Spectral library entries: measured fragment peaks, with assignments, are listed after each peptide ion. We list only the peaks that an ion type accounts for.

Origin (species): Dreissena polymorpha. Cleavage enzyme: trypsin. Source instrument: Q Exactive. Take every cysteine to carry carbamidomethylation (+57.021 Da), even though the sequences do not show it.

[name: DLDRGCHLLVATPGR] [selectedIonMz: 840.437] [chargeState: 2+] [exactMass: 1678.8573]
Product m/z              RelativeIntensity [%]    ion
782.924                  100                      y(14)^2+
831.927                  79                       prec-NH3^2+
668.864                  70                       y(12)^2+
175.119                  58                       y(1)
312.166                  55                       y(3)-NH3
831.437                  46                       prec-H2O^2+
1180.620                 46                       y(11)
329.193                  39                       y(3)
484.227                  32                       b(8)^2+
967.428                  29                       b(8)
660.359                  17                       y(12)-NH3^2+
540.762                  15                       b(9)^2+
713.434                  15                       y(7)
600.350                  14                       y(6)
1351.690                 12                       b(12)
963.586                  11                       y(9)
726.377                  11                       y(13)^2+
500.249                  10                       b(4)
501.277                  9                        y(5)
How sure: 99%